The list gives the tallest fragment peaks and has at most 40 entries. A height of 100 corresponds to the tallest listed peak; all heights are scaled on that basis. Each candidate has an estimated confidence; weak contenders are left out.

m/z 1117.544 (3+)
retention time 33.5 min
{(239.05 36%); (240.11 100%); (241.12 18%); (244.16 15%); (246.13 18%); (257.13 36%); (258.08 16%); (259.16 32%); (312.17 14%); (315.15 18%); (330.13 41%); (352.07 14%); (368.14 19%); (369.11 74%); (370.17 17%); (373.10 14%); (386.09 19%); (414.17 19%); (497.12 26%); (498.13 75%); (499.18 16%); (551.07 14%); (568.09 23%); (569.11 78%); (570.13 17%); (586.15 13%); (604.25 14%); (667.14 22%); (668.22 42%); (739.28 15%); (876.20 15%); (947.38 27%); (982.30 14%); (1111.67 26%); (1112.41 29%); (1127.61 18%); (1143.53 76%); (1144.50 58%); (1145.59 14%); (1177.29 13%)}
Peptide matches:
#1 QQEEAVAQDVLQEDQKPAAEPVSQQTQEAR (0.60)
Precursor neutral mass: 3349.610 Da
Interpreted peaks: b2-NH3 = 240.11, y10 = 1143.53, b4-NH3 = 498.13, b3-NH3 = 369.11, y10 isotope = 1144.50, b6-NH3 = 668.22, b2 = 257.13, b2-H2O = 239.05, y8 = 947.38, b4-H2O = 497.12, precursor-H2O+++ = 1111.67, b3-H2O = 368.14, b3 = 386.09, y2 = 246.13, b3-NH3 isotope = 370.17, b4-NH3 isotope = 499.18, b7-NH3 = 739.28, y5 = 604.25, b9-NH3 = 982.30, b5 = 586.15

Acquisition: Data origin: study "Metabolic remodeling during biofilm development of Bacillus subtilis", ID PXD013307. Sample: Bacillus subtilis subsp. subtilis NCIB 3610 = ATCC 6051 = DSM 10. Recorded for this sample: strain: NCIB 3610; material: pellicle biofilm cells; time: 28 h. Cleaved with trypsin. The experiment used HCD for fragmentation. Low-resolution MS/MS; allow 0.5 m/z on fragment masses.